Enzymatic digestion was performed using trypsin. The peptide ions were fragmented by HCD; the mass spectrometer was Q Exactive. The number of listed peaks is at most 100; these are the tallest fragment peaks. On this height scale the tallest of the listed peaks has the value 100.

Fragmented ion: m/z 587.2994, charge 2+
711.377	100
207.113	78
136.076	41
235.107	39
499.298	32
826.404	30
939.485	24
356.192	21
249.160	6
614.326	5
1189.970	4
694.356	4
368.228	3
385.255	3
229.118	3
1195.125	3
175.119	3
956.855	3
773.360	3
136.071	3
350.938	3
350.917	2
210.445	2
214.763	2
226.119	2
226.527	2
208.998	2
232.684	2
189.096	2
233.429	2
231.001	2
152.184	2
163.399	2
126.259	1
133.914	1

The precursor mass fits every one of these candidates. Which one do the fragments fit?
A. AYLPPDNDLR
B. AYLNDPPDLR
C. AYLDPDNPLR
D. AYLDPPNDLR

Best fit: C
Tally of matched b and y ions: 4 for A, 4 for B, 9 for C and 7 for D.

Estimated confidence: 99%
Peak assignments:
711.377: y6+
207.113: a2+
136.076: Y immonium
235.107: b2+
499.298: y4+
826.404: y7+
939.485: y8+
356.192: y6++
614.326: y5+
694.356: y6-NH3+
368.228: y3-NH3+
385.255: y3+
229.118: internal-LD
175.119: y1+